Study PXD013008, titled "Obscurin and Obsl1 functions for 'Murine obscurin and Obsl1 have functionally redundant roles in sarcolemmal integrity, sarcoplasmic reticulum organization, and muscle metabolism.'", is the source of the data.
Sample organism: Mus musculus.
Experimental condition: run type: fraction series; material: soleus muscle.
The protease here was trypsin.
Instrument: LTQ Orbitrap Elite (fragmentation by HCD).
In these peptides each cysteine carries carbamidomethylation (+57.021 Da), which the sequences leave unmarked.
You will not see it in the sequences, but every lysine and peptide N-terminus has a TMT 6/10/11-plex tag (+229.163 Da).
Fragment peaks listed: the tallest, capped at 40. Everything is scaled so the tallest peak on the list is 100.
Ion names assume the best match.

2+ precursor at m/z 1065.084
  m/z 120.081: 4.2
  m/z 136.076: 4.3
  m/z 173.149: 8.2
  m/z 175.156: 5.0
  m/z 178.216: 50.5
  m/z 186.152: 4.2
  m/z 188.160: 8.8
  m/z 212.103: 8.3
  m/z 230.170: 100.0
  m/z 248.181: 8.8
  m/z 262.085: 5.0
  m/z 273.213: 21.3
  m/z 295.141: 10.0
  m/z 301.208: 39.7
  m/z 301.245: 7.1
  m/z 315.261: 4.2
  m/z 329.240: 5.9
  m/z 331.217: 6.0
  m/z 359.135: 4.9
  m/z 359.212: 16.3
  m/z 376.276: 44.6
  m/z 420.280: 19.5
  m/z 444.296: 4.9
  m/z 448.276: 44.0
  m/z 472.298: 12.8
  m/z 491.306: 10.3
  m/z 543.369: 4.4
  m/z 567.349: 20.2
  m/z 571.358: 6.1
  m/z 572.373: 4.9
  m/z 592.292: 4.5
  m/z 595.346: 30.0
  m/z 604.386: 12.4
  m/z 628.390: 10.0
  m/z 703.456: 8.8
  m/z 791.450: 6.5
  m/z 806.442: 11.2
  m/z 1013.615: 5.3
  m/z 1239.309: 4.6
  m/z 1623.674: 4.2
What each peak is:
* 120.081 = immonium F
* 212.103 = int(PN)
* 230.170 = intact tag
* 262.085 = int(NM[Oxidation])
* 273.213 = a1+
* 301.208 = b1+
* 376.276 = y1+
* 420.280 = a2+
* 448.276 = b2+
* 491.306 = y2+
* 567.349 = a3+
* 595.346 = b3+
* 604.386 = y3+
* 703.456 = y4+
* 806.442 = b5+
* 1013.615 = y7-CH4SO+
Shortlist:
  AFFPNM[Oxidation]VNM[Oxidation]IVLDK (99%)
Modified residues: oxidation on M6 and oxidation on M9
Molecular formula: C92[13C]8H159N19[15N]2O25S2
Share of listed intensity explained: 65%
Backbone bonds with an ion: 8 of 13
Source protein: Protein-arginine deiminase type-2 (Padi2, Q08642)
Location: 591-604
Taxon: Mus musculus